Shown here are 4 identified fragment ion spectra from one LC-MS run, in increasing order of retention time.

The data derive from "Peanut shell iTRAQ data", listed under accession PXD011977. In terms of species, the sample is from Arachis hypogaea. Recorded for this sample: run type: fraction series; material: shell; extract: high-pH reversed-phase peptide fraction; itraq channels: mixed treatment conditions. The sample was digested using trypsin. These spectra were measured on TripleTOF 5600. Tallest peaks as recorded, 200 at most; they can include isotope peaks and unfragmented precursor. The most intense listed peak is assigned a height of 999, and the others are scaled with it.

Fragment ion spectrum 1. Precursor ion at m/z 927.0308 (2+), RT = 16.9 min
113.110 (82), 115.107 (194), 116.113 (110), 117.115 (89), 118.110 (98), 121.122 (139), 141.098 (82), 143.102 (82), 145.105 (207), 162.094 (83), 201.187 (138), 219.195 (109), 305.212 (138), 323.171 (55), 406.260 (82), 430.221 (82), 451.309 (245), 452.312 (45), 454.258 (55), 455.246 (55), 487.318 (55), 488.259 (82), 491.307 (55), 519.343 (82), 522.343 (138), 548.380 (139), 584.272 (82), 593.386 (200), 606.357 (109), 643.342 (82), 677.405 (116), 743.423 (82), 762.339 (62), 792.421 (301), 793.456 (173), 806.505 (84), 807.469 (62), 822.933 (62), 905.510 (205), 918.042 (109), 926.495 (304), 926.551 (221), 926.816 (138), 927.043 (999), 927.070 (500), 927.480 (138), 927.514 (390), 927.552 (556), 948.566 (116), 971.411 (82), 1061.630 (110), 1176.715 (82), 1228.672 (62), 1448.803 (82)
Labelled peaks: 451.309 -> y1, 522.343 -> y2, 593.386 -> y3, 806.505 -> y5, 948.566 -> y7, 1061.630 -> y8, 1176.715 -> y9, 406.260 -> b1, 519.343 -> b2, 606.357 -> b3, 677.405 -> b4, 792.421 -> b5, 905.510 -> b6, 918.042 -> precursor-H2O 2+, 927.043 -> precursor 2+, 305.212 -> intact tag, 113.110 -> reporter ion, 115.107 -> reporter ion, 116.113 -> reporter ion, 117.115 -> reporter ion, 118.110 -> reporter ion, 121.122 -> reporter ion, 452.312 -> y1 iso1
Putative IDs:
* (itraq8)-TISAN(deam)IAANVAAK(itraq8) [0.99]

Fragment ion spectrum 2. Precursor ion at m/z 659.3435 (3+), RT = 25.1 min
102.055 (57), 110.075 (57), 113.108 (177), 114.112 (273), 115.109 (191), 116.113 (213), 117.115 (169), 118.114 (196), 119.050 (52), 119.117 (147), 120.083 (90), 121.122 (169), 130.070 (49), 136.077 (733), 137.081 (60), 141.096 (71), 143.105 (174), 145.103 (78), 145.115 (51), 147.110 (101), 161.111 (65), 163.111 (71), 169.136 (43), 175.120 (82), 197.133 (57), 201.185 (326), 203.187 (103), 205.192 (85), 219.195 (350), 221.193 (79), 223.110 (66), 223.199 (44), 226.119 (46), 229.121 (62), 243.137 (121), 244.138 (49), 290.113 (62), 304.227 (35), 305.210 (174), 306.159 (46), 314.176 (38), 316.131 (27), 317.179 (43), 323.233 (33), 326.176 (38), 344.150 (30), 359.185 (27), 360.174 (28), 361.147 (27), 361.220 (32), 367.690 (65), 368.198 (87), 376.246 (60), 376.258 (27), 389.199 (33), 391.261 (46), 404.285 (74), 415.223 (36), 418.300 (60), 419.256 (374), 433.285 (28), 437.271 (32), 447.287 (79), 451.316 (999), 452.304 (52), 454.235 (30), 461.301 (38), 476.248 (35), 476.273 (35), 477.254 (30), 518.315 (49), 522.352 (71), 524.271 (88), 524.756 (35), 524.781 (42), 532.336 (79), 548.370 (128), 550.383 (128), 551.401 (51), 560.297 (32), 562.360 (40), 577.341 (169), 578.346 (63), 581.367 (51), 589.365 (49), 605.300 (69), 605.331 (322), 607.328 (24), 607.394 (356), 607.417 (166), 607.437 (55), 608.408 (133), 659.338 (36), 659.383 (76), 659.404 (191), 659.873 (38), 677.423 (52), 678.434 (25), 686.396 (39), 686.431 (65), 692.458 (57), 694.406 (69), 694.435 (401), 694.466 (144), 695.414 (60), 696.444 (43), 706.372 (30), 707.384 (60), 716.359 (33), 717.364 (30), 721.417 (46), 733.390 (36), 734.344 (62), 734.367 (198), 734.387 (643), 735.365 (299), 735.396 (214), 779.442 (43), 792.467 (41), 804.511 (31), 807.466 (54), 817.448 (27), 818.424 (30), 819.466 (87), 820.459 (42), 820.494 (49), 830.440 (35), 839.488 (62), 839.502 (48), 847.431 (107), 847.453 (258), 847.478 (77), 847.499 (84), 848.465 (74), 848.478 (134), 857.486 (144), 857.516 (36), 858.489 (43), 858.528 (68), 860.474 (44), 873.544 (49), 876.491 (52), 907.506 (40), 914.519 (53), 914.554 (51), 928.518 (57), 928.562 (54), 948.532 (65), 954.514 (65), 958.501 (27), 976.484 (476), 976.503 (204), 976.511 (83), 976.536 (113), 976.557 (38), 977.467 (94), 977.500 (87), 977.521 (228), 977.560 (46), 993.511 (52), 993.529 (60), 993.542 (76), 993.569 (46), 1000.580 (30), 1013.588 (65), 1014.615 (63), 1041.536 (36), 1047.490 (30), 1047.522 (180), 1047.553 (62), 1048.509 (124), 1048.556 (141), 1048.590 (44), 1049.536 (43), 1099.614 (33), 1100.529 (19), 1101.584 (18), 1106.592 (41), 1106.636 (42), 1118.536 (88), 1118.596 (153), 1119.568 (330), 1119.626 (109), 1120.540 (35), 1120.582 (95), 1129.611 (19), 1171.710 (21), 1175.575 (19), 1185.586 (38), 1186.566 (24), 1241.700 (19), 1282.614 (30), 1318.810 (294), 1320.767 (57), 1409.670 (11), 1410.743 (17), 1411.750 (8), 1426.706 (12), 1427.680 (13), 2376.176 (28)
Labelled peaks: 451.316 -> y1, 550.383 -> y2, 607.417 -> y3, 694.435 -> y4, 857.486 -> y5, 928.562 -> y6, 1241.700 -> y9, 419.256 -> b1, 605.331 -> b2, 734.387 -> b3, 847.453 -> b4, 976.503 -> b5, 1047.553 -> b6, 1118.596 -> b7, 677.423 -> y4-NH3, 839.488 -> y5-H2O, 716.359 -> b3-H2O, 830.440 -> b4-NH3, 958.501 -> b5-H2O, 1100.529 -> b7-H2O, 1101.584 -> b7-NH3, 391.261 -> a1, 577.341 -> a2, 706.372 -> a3, 819.466 -> a4, 314.176 -> internal LEA, 102.055 -> imm E, 136.077 -> imm Y, 305.210 -> intact tag, 113.108 -> reporter ion, 114.112 -> reporter ion, 115.109 -> reporter ion, 116.113 -> reporter ion, 117.115 -> reporter ion, 118.114 -> reporter ion, 119.117 -> reporter ion, 121.122 -> reporter ion, 137.081 -> imm Y iso1, 578.346 -> a2 iso1, 678.434 -> y4-NH3 iso1, 707.384 -> a3 iso1, 717.364 -> b3-H2O iso1, 735.396 -> b3 iso1, 820.459 -> a4 iso1, 848.465 -> b4 iso1, 858.489 -> y5 iso1, 1048.556 -> b6 iso1
Putative IDs:
* (itraq8)-NWELEAAYSGVK(itraq8) isolated at M+1 [0.85]

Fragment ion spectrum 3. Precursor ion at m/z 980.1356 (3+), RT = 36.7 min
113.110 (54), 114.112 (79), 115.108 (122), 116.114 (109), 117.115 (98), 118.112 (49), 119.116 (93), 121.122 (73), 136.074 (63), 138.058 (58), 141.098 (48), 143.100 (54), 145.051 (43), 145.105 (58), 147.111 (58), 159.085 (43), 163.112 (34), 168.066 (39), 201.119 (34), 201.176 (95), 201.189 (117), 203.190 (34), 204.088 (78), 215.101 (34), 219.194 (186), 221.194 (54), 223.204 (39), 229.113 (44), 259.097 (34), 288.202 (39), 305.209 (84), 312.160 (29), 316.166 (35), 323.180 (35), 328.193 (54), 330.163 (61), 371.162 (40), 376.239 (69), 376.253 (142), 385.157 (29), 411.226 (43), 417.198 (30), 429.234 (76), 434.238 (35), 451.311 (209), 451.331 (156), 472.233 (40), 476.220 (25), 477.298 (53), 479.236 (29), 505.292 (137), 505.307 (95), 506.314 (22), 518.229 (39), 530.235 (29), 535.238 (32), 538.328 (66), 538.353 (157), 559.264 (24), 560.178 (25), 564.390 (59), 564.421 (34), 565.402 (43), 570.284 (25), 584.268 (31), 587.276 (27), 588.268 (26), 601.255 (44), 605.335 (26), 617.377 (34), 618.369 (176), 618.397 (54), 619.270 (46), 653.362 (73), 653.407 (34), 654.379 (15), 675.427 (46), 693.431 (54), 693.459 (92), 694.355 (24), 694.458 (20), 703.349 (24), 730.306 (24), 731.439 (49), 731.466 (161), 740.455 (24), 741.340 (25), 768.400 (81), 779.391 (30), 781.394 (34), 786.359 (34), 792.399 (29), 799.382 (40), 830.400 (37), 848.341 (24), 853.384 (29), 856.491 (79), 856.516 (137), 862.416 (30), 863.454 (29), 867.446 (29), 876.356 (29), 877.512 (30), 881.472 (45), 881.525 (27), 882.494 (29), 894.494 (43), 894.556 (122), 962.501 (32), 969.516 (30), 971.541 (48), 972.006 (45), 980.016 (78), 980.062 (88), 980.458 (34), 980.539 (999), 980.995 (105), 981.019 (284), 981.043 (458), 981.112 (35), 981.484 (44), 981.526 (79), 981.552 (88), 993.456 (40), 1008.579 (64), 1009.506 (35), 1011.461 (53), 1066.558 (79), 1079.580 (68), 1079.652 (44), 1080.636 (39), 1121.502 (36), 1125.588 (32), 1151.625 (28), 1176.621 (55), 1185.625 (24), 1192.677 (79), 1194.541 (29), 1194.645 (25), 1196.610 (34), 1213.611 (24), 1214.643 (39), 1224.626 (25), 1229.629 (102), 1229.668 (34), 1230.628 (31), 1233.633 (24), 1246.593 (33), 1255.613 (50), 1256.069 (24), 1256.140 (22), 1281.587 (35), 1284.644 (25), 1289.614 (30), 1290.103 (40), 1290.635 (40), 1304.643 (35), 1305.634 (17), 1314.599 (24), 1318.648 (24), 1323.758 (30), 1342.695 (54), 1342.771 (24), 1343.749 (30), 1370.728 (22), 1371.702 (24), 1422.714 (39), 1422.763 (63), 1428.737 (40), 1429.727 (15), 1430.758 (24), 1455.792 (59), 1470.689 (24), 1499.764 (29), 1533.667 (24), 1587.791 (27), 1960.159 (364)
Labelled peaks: 451.311 -> y1, 564.390 -> y2, 693.431 -> y3, 856.516 -> y4, 1213.611 -> y7, 1284.644 -> y8, 1371.702 -> y9, 1428.737 -> y10, 1499.764 -> y11, 1255.613 -> y21 2+, 215.101 -> b2, 328.193 -> b3, 429.234 -> b4, 799.382 -> b8, 1194.541 -> b11, 1281.587 -> b12, 675.427 -> y3-H2O, 1080.636 -> y6-H2O, 1196.610 -> y7-NH3, 1246.593 -> y21-H2O 2+, 411.226 -> b4-H2O, 781.394 -> b8-H2O, 136.074 -> imm Y, 305.209 -> intact tag, 113.110 -> reporter ion, 114.112 -> reporter ion, 115.108 -> reporter ion, 116.114 -> reporter ion, 117.115 -> reporter ion, 118.112 -> reporter ion, 119.116 -> reporter ion, 121.122 -> reporter ion, 565.402 -> y2 iso1, 1429.727 -> y10 iso1
Putative IDs:
* VDLTPDGTFTFSASAGSADNQYELK(itraq8) [0.90]

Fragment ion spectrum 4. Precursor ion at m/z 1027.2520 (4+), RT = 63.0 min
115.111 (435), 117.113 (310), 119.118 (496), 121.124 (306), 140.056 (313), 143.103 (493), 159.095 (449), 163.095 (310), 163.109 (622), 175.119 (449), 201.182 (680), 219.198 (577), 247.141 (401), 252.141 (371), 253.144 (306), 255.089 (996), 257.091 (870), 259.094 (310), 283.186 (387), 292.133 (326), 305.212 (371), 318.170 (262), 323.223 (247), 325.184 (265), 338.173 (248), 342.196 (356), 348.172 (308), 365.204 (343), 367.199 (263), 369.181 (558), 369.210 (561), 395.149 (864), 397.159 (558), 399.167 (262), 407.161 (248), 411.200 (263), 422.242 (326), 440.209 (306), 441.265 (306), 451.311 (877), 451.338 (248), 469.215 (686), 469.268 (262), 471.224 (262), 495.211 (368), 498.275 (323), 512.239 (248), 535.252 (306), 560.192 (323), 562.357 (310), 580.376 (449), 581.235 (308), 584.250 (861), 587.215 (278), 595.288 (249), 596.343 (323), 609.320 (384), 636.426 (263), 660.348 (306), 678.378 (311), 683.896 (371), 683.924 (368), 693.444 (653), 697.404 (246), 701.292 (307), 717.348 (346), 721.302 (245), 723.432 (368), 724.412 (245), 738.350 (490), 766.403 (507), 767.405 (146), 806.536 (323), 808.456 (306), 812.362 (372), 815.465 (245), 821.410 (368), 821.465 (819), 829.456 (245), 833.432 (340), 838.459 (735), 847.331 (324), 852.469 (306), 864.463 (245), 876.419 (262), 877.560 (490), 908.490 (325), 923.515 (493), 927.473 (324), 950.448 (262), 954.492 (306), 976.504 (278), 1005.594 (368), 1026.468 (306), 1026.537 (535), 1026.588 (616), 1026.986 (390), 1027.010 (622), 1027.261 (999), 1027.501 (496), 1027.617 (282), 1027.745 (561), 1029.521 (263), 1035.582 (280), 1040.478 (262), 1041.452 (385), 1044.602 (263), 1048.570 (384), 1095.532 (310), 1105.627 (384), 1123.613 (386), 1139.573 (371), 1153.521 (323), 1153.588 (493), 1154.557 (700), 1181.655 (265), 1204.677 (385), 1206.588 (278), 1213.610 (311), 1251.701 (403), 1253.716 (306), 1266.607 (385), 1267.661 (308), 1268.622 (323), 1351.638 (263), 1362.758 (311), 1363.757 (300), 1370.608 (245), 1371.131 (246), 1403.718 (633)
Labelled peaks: 175.119 -> y1, 338.173 -> y2, 469.215 -> y3, 584.250 -> y4, 812.362 -> y6, 1040.478 -> y8, 1153.588 -> y9, 1266.607 -> y10, 1403.718 -> y11, 766.403 -> y12 2+, 1095.532 -> y25 3+, 821.410 -> b5, 1253.716 -> b6, 683.924 -> b7 2+, 954.492 -> b12 2+, 1048.570 -> b14 2+, 1351.638 -> b19 2+, 512.239 -> y8-NH3 2+, 723.432 -> b8-H2O 2+, 1213.610 -> b17-NH3 2+, 1027.010 -> precursor 4+, 305.212 -> intact tag, 115.111 -> reporter ion, 117.113 -> reporter ion, 119.118 -> reporter ion, 1027.261 -> precursor 4+ iso1, 1027.501 -> precursor 4+ iso2, 1027.745 -> precursor 4+ iso3
Putative IDs:
* (itraq8)-STNVDK(itraq8)IPSDLEGMEMSMQHLLDLIDDMYR isolated at M+1 [0.85]